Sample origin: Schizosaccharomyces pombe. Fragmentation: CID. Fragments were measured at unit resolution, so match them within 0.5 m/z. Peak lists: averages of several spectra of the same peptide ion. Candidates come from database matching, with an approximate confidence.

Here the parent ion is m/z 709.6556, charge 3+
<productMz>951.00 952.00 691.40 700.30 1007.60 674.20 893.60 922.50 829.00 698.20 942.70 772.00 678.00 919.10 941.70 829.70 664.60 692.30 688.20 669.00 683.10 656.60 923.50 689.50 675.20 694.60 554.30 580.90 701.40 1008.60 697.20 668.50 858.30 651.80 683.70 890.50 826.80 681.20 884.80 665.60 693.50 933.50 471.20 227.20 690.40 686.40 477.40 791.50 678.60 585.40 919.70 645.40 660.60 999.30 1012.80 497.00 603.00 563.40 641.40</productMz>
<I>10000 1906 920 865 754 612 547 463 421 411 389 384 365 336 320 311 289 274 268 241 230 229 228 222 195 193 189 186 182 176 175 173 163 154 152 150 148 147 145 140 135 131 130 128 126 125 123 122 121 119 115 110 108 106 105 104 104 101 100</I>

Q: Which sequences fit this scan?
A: IIDENITDM[Oxidation]C[Carbamidomethyl]QHSPYFK, very high

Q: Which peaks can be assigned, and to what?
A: y12^2 772.00 | y13^2 829.00 | y14^2 893.60 | y15^2 951.00 | y16^2 1007.60 | b6 698.20

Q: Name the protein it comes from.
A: Probable fructose-2,6-bisphosphatase C732.02c (SPAC732.02c, Q9URZ7), residues 123 to 139.